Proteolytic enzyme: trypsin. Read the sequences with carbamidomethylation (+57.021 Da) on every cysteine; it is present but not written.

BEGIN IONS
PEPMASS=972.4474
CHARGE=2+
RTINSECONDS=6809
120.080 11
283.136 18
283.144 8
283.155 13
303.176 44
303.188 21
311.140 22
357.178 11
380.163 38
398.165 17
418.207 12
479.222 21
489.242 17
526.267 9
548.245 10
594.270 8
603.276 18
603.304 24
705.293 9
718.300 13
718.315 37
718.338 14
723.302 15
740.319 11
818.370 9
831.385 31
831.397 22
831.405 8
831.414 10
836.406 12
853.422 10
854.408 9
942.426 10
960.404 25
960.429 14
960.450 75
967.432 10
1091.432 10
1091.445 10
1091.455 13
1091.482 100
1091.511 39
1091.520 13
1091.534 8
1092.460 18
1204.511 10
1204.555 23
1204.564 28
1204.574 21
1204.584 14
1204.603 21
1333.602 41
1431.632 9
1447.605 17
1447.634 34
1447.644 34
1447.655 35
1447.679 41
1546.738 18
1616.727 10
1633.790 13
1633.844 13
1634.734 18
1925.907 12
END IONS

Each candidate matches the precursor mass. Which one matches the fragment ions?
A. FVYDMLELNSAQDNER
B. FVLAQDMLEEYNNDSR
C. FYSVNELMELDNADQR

It's C: FYSVNELMELDNADQR. b and y ions matched: 1 for A, 0 for B and 16 for C.

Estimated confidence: 99%
Peak identities: imm(F) = 120.080, a2+ = 283.144, y2+ = 303.176, b2+ = 311.140, internal-NEL = 357.178, b3-H2O+ = 380.163, b3+ = 398.165, y3+ = 418.207, b4-H2O+ = 479.222, y4+ = 489.242, y10-NH3++ = 594.270, y5+ = 603.276, y6+ = 718.315, b6-NH3+ = 723.302, b6+ = 740.319, y7+ = 831.397, b7+ = 853.422, y8-H2O+ = 942.426, y8+ = 960.429, b8-NH3+ = 967.432, y9+ = 1091.482, y10+ = 1204.564, y11+ = 1333.602, y12+ = 1447.644, y13+ = 1546.738, y14-NH3+ = 1616.727